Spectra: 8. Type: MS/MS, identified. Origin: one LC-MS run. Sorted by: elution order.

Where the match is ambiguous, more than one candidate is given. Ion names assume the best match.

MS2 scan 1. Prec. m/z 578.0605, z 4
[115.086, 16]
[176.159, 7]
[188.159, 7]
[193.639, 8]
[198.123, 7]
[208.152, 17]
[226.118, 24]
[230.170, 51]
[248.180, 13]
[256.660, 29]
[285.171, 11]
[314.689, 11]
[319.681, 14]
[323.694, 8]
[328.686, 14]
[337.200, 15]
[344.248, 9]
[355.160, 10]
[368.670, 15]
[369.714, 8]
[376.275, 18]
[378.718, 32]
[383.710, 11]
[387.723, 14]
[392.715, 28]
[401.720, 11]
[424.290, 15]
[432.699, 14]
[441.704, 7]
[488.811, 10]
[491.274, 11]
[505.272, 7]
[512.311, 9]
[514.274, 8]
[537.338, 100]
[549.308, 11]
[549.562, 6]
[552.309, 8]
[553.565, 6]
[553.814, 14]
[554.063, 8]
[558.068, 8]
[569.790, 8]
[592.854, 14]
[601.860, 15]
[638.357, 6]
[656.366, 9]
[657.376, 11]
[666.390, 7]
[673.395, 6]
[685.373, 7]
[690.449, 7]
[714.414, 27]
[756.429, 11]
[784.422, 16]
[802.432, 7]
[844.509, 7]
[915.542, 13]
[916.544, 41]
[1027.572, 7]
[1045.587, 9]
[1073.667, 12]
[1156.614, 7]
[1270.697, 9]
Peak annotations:
537.338 → y5++
230.170 → intact tag
256.660 → b3-H3PO4++
392.715 → b6-H3PO4++
714.414 → y8++
226.118 → internal QP
376.275 → y1
784.422 → b6-H3PO4
368.670 → b5-H2O++
424.290 → y3++
601.860 → y6++
432.699 → b6-H2O++
592.854 → y6-H2O++
553.814 → precursor-H3PO4++++ 13C
328.686 → b5-H3PO4++
1073.667 → y5
657.376 → y7-NH3++
285.171 → b4-H3PO4++
355.160 → internal PQE
488.811 → y4++
656.366 → b5-H3PO4
512.311 → b3-H3PO4
554.063 → precursor-H3PO4++++ 13C2
569.790 → b9-H3PO4++
193.639 → b1++
441.704 → b6++
198.123 → internal QP-CO
505.272 → b8-H3PO4++
553.565 → precursor-H3PO4++++
Top hit: [TMT6plex]-RGS[Phospho]GSQPQEPENK[TMT6plex]K[TMT6plex] [high]
Formula: C86[13C]12H165N25[15N]3O33P
Error: -0.7 ppm
Share of listed intensity explained: 57%
Protein's organism: Homo sapiens
Neutral mass: 2308.213 Da

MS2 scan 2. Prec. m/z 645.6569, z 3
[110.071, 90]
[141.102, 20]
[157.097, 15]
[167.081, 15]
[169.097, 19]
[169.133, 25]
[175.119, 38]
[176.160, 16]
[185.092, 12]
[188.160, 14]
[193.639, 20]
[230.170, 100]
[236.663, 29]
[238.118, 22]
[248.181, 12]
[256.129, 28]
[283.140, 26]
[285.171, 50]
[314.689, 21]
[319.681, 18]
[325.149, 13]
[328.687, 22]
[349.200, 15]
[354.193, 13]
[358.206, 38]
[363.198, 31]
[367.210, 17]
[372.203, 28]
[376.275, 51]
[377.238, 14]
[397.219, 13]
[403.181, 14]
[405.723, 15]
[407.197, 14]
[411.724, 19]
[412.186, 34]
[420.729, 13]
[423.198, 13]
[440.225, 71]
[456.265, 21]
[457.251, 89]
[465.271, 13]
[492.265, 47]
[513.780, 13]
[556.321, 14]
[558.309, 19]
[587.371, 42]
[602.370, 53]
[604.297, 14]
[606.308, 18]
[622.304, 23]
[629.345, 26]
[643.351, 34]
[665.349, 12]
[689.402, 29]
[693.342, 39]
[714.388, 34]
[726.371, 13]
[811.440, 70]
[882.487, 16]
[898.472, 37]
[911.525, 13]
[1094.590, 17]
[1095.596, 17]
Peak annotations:
230.170 → intact tag
457.251 → y4
440.225 → y4-NH3
811.440 → y8
285.171 → b3-H3PO4++
175.119 → y1
898.472 → y9
643.351 → y6
714.388 → y7
412.186 → b5-H2O++
372.203 → b5-H3PO4++
256.129 → internal SPA
283.140 → internal PGQ
328.687 → b4-H3PO4++
238.118 → internal SPA-H2O
193.639 → b1++
1095.596 → y11 13C
1094.590 → y11
556.321 → y5
397.219 → y8-H2O++
420.729 → b6-H3PO4++
513.780 → b8-H3PO4++
726.371 → y15-H3PO4++
Top hit: [TMT6plex]-RNS[Phospho]SSPVSPASVPGQR [fairly high] or [TMT6plex]-RNSS[Phospho]SPVSPASVPGQR [very low]
Formula: C74[13C]4H133N25[15N]O29P
Error: -4.4 ppm
Share of listed intensity explained: 46%
Protein's organism: Homo sapiens
Neutral mass: 1933.949 Da

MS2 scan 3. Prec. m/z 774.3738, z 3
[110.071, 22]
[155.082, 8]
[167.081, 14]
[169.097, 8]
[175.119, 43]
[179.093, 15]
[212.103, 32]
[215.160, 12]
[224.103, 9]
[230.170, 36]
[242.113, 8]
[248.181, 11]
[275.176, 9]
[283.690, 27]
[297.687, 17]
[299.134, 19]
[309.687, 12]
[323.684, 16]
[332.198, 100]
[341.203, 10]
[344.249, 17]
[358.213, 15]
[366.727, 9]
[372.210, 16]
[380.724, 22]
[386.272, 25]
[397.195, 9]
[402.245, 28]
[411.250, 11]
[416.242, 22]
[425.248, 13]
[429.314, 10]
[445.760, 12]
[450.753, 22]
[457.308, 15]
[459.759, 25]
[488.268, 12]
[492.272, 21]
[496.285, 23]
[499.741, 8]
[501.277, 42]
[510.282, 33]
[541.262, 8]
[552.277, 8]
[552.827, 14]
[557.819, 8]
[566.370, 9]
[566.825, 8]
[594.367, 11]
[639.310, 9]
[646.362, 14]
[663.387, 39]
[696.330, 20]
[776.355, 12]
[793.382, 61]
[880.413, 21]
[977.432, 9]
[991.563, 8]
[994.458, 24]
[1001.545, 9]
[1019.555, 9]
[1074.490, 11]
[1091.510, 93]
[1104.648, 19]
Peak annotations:
332.198 → b4-H3PO4++
1091.510 → y10
793.382 → y7
175.119 → y1
663.387 → b4-H3PO4
230.170 → intact tag
510.282 → b8-H3PO4++
212.103 → internal PN
386.272 → b1
459.759 → b7-H3PO4++
994.458 → y9
380.724 → b5-H3PO4++
416.242 → b6-H3PO4++
110.071 → imm. H
880.413 → y8
696.330 → y6
299.134 → internal PNS
297.687 → b3++
457.308 → b2
776.355 → y7-NH3
1074.490 → y10-NH3
594.367 → b3
429.314 → a2
397.195 → y7++
977.432 → y9-NH3
224.103 → internal SPG-H2O
639.310 → y5
566.370 → a3
1019.555 → b8-H3PO4
566.825 → b9-H3PO4++
169.097 → internal PA
242.113 → internal SPG
552.277 → y4
499.741 → b7-H2O++
155.082 → internal PG
Top hit: [TMT6plex]-RAHS[Phospho]PASTLPNSPGSTFER [fairly high]
Formula: C93[13C]4H155N29[15N]O34P
Error: -7.3 ppm
Share of listed intensity explained: 65%
Protein's organism: Homo sapiens
Neutral mass: 2320.100 Da

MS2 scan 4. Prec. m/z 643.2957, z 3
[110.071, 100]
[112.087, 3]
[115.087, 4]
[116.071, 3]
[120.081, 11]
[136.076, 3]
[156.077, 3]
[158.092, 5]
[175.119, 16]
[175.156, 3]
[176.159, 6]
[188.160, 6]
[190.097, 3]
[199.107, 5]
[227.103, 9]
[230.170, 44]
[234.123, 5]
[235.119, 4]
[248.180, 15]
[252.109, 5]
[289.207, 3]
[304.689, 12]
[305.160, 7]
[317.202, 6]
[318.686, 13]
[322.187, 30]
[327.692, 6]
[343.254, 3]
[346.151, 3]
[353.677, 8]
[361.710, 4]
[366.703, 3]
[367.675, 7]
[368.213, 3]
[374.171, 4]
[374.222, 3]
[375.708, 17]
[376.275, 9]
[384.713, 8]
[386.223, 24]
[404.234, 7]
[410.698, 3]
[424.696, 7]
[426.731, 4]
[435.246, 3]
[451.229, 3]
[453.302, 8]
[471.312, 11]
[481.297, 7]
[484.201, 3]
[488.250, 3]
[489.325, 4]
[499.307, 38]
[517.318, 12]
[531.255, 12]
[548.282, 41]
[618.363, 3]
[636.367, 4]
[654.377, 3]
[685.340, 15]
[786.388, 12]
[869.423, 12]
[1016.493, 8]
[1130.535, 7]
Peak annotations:
110.071 → imm. H
230.170 → intact tag
548.282 → y4
499.307 → b3-H3PO4
322.187 → y2
386.223 → b2-H3PO4
375.708 → b5-H3PO4++
175.119 → y1
685.340 → y5
318.686 → b4-H3PO4++
869.423 → y7-CH4SO
531.255 → y4-NH3
786.388 → y6
120.081 → imm. F
227.103 → internal PE
1016.493 → y8-CH4SO
305.160 → y2-NH3
424.696 → b5++
367.675 → b4++
1130.535 → y9-CH4SO
317.202 → b1
158.092 → y1-NH3
252.109 → internal HN
199.107 → internal PE-CO
374.171 → internal PEF
636.367 → b4-H3PO4
235.119 → internal HP
484.201 → b2
112.087 → imm. R-NH3
289.207 → a1
451.229 → y3
Top hit: [TMT6plex]-SS[Phospho]IHNFM[Oxidation]THPEFR [fairly high]
Formula: C79[13C]4H124N22[15N]O26PS
Error: +0.1 ppm
Share of listed intensity explained: 72%
Protein's organism: Homo sapiens
Neutral mass: 1926.865 Da

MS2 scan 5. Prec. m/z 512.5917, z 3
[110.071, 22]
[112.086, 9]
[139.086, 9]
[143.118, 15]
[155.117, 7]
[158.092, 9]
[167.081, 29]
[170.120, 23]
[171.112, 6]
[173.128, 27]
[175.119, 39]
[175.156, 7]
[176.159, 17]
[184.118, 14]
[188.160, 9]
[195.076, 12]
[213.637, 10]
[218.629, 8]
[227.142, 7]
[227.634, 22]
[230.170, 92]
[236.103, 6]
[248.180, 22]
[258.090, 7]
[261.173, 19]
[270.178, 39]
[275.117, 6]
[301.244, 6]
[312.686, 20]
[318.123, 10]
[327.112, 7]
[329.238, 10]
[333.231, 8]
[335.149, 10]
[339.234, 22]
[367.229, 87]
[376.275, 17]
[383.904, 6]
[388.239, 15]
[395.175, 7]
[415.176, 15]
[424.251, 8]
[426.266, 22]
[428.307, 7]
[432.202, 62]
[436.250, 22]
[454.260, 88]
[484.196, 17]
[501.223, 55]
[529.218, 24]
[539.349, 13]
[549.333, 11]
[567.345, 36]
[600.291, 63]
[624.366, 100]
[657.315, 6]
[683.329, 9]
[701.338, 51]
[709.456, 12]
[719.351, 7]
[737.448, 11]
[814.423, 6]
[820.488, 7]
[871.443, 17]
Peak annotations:
624.366 → b4
230.170 → intact tag
454.260 → b2
367.229 → b1
600.291 → y5-H3PO4
432.202 → y3
501.223 → y4-H3PO4
701.338 → y6-H3PO4
175.119 → y1
567.345 → b3
339.234 → a1
110.071 → imm. H
426.266 → a2
227.634 → b2++
436.250 → b2-H2O
312.686 → b4++
871.443 → y8-H3PO4
143.118 → internal LG-CO
415.176 → y3-NH3
184.118 → b1++
539.349 → a3
709.456 → a5
549.333 → b3-H2O
737.448 → b5
335.149 → y2
318.123 → y2-NH3
158.092 → y1-NH3
112.086 → imm. R-NH3
218.629 → b2-H2O++
820.488 → b6-H2O
258.090 → internal PC[Carbamidomethyl]
171.112 → internal LG
814.423 → y7-H3PO4
Top hit: [TMT6plex]-HSLGLTVS[Phospho]PC[Carbamidomethyl]R [high]
Formula: C59[13C]4H108N18[15N]O21PS
Error: +0.2 ppm
Share of listed intensity explained: 71%
Protein's organism: Homo sapiens
Neutral mass: 1534.753 Da

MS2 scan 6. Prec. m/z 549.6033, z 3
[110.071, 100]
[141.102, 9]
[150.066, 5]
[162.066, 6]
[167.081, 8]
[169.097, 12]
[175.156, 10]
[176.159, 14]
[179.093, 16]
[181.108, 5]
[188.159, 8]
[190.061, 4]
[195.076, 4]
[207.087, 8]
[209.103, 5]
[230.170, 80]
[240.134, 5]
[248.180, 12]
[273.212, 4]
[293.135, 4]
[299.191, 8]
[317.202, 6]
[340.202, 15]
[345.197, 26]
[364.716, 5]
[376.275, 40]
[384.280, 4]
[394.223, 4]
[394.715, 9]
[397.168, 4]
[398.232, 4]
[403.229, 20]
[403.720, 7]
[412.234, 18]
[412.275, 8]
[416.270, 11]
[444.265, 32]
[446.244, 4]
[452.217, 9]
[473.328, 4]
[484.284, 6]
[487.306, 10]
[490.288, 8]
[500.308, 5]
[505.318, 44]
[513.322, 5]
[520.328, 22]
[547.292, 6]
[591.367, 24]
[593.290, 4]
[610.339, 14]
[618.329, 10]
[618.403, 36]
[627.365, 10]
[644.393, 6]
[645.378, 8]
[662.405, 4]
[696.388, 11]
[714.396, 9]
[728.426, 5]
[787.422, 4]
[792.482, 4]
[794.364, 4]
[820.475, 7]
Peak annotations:
110.071 → imm. H
230.170 → intact tag
505.318 → y2
376.275 → y1
618.403 → y3
627.365 → b4-H3PO4
487.306 → y2-H2O
412.275 → b2-H3PO4
513.322 → b3-H3PO4
593.290 → b3-H2O
397.168 → b1
794.364 → b5-H3PO4
Top hit: [TMT6plex]-S[Phospho]LTNS[Phospho]HLEK[TMT6plex] [fairly high] or [TMT6plex]-SLT[Phospho]NS[Phospho]HLEK[TMT6plex] [very low]
Formula: C59[13C]8H115N15[15N]2O26P2
Error: -0.2 ppm
Share of listed intensity explained: 42%
Protein's organism: Homo sapiens
Neutral mass: 1645.788 Da

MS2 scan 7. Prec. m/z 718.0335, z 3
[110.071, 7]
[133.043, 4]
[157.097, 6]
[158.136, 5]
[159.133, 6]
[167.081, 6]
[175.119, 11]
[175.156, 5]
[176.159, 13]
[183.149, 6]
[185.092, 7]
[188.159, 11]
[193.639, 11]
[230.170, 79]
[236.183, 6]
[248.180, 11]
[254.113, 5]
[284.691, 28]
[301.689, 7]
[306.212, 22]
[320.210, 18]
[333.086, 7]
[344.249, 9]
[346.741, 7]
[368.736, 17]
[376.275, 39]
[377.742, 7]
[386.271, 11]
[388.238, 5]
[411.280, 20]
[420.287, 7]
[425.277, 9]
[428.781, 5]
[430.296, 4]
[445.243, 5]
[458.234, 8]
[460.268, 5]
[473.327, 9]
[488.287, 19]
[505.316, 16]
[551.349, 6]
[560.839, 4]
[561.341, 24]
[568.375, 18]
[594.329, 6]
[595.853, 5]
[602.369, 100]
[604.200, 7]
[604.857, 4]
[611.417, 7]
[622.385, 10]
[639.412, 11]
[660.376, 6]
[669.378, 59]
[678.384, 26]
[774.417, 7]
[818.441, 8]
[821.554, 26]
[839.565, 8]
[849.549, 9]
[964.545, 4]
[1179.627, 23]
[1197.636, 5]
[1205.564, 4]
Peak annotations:
602.369 → y3
230.170 → intact tag
376.275 → y1
284.691 → b3-H3PO4++
488.287 → y2-NH3
320.210 → b4-H3PO4++
568.375 → b3-H3PO4
368.736 → b5-H3PO4++
505.316 → y2
386.271 → b1
639.412 → b4-H3PO4
193.639 → b1++
849.549 → b6-H3PO4
425.277 → b6-H3PO4++
301.689 → y3++
774.417 → y5
333.086 → internal C[Carbamidomethyl]GD
604.200 → internal PSSC[Carbamidomethyl]GD
1205.564 → y9
133.043 → imm. C(cam)
560.839 → b9-H3PO4++
Top hit: [TMT6plex]-RLS[Phospho]APLPSSC[Carbamidomethyl]GDPEK[TMT6plex] [high]
Formula: C83[13C]8H153N22[15N]2O31PS
Error: -0.7 ppm
Share of listed intensity explained: 49%
Protein's organism: Homo sapiens
Neutral mass: 2151.079 Da

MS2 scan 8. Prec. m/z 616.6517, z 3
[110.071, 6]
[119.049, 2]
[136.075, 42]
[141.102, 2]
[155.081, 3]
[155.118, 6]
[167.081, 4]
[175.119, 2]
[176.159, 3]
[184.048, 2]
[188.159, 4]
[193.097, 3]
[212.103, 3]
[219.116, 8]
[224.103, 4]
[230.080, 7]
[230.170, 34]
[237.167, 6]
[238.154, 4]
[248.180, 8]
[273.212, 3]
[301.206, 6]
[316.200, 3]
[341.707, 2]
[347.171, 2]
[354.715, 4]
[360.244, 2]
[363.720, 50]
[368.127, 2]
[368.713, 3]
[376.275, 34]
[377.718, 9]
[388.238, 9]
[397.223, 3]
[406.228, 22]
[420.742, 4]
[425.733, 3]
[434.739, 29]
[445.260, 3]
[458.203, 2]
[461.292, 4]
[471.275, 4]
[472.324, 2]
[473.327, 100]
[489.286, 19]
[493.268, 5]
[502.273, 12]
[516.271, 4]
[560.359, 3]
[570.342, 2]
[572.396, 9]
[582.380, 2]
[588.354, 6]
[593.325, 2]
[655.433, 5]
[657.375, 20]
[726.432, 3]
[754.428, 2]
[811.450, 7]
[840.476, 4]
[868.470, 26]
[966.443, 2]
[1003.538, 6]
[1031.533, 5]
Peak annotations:
473.327 → y2
136.075 → imm. Y
230.170 → intact tag
376.275 → y1
868.470 → b8-H3PO4
657.375 → b5-H3PO4
489.286 → b3
388.238 → b2
572.396 → y3
811.450 → b7-H3PO4
237.167 → y2++
301.206 → b1
588.354 → b4
1031.533 → b9-H3PO4
655.433 → y4-CH4SO
461.292 → a3
471.275 → b3-H2O
212.103 → internal PGG
273.212 → a1
155.081 → internal PG
560.359 → a4
570.342 → b4-H2O
368.127 → internal GYM[Oxidation]
966.443 → b8
360.244 → a2
754.428 → b6-H3PO4
Top hit: [TMT6plex]-ASTVS[Phospho]PGGYM[Oxidation]VPK[TMT6plex] [high]
Formula: C73[13C]8H133N16[15N]2O26PS
Error: +1.5 ppm
Share of listed intensity explained: 59%
Protein's organism: Homo sapiens
Neutral mass: 1846.933 Da

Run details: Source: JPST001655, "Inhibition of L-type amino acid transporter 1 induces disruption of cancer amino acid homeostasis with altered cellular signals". Source organism: Homo sapiens. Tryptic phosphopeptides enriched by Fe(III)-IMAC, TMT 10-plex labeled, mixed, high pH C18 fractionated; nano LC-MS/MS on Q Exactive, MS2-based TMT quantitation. Sample conditions: material: biliary tract cancer cells; strain: KKU-213; time: 30 min; extract: Fe(III)-IMAC phosphopeptide enrichment. The digesting enzyme was trypsin. The mass spectrometer was Q Exactive.